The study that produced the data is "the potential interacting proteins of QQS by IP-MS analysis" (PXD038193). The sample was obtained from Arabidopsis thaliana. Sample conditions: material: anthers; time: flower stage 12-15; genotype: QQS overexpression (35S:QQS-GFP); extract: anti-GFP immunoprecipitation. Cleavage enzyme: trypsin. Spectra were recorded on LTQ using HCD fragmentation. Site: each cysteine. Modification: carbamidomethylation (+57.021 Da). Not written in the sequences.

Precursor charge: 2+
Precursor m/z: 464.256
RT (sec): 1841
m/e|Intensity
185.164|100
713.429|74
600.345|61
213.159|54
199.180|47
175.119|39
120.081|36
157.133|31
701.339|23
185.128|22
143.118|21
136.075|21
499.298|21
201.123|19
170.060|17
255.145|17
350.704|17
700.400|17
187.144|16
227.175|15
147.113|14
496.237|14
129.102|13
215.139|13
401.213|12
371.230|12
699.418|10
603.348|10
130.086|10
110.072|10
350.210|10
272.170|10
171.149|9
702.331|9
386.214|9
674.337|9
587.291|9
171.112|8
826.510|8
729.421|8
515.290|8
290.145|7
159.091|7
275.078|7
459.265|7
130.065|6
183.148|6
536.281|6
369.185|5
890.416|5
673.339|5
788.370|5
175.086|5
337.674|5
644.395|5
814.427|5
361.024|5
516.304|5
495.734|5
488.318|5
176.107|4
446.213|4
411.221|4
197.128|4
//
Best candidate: LLNWPER
Conf.: 98%
Chemical formula: C43H66N12O11
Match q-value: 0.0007
Stretches of unproven order: P5-E6
Fragment annotation: 159.091 [immonium W], 175.119 [y1], 199.180 [a2], 227.175 [b2], 401.213 [y3], 587.291 [y4], 701.339 [y5], 814.427 [y6]